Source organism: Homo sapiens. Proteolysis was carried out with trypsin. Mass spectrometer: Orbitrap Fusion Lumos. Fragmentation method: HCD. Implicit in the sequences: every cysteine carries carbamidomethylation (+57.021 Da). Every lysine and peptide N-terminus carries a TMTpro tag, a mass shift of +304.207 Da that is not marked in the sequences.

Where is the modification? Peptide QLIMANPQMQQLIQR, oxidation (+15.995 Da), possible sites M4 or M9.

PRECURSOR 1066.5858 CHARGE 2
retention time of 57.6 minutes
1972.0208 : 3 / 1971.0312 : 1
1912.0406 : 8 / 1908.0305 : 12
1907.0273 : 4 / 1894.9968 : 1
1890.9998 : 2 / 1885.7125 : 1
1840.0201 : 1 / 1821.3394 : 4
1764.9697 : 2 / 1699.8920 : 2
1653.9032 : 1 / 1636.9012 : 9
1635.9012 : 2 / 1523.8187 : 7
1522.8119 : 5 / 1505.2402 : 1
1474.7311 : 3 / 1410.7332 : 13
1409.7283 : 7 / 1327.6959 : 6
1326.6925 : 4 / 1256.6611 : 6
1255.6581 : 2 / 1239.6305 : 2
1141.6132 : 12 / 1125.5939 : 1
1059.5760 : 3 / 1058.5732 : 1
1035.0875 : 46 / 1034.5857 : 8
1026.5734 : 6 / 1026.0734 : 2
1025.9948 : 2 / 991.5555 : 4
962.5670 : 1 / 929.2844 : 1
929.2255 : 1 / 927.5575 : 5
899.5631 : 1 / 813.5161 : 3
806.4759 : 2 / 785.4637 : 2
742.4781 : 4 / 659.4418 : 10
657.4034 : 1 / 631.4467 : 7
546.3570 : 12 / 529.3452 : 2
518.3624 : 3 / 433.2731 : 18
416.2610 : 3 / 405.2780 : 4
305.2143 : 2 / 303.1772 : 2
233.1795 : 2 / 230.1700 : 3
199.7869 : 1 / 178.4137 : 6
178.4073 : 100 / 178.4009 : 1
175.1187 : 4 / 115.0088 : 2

When tested against b6 at 991.5555, y9 at 1141.6132 and y11 at 1326.6925, the placement at M4 holds and the placement at M9 does not. The modification sits at M4, so the peptide is QLIM[Oxidation]ANPQMQQLIQR.

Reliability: near certain, 99%
Fragment annotation: {"y1": 175.1187, "y2": 303.1772, "tag ion": 305.2143, "a1": 405.2780, "y3": 416.2610, "b1": 433.2731, "a2": 518.3624, "y4": 529.3452, "b2": 546.3570, "a3": 631.4467, "y5": 657.4034, "b3": 659.4418, "b4-CH4SO": 742.4781, "y6": 785.4637, "b4": 806.4759, "b5-CH4SO": 813.5161, "b6-CH4SO": 927.5575, "b6": 991.5555, "precursor-CH4SO++": 1034.5857, "y9": 1141.6132, "y10": 1255.6581, "y11": 1326.6925, "y11 isotope": 1327.6959, "y12-CH4SO": 1409.7283, "y13-CH4SO": 1522.8119, "y13-CH4SO isotope": 1523.8187, "y14-CH4SO": 1635.9012, "y14": 1699.8920}